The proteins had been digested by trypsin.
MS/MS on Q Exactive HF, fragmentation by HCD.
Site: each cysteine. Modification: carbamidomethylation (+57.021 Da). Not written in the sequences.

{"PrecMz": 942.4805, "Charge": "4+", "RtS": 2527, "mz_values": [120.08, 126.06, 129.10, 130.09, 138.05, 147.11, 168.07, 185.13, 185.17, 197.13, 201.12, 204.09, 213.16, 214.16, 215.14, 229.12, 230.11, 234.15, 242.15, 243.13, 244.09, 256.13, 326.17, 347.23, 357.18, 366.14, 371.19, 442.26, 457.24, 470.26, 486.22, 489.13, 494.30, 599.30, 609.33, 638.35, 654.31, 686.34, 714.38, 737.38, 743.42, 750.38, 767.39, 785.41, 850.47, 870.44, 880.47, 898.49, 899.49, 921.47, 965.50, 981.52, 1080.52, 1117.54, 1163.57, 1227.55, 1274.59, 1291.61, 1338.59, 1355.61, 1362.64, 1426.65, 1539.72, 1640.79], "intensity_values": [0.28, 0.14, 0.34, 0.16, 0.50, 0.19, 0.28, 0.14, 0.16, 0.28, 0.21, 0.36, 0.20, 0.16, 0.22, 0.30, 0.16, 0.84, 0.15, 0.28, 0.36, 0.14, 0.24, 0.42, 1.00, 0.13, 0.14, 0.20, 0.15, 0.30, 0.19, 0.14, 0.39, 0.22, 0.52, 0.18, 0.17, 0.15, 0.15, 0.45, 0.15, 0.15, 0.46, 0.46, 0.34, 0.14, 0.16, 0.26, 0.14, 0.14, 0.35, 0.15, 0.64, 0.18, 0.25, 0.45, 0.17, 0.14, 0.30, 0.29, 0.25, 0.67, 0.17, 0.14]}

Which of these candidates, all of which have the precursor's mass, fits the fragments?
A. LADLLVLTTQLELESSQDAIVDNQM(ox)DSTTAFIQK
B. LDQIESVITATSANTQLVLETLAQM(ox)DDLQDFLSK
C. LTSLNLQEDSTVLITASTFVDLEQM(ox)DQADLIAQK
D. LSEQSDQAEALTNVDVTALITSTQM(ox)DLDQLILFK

Option B.

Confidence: confident
Matched peaks: 147.11: y1; 234.15: y2; 347.23: y3; 494.30: y4; 609.33: y5; 737.38: y6; 850.47: y7; 965.50: y8; 1080.52: y9; 1227.55: y10; 1355.61: y11; 1426.65: y12; 1539.72: y13; 1640.79: y14; 229.12: b2; 357.18: b3; 470.26: b4; 599.30: b5; 686.34: b6; 785.41: b7; 898.49: b8; 129.10: y1-H2O; 130.09: y1-NH3; 1338.59: y11-NH3; 767.39: b7-H2O; 880.47: b8-H2O; 981.52: b9-H2O; 201.12: a2; 442.26: a4; 185.13: int. LA; 185.17: int. VI-CO; 197.13: int. IT-H2O; 213.16: int. VI; 214.16: int. QI-CO; 215.14: int. IT; 230.11: int. TQ; 242.15: int. QI; 243.13: int. IE; 244.09: int. DQ; 371.19: int. QIE; 457.24: int. NTQL; 486.22: int. DQIE; 120.08: Imm-F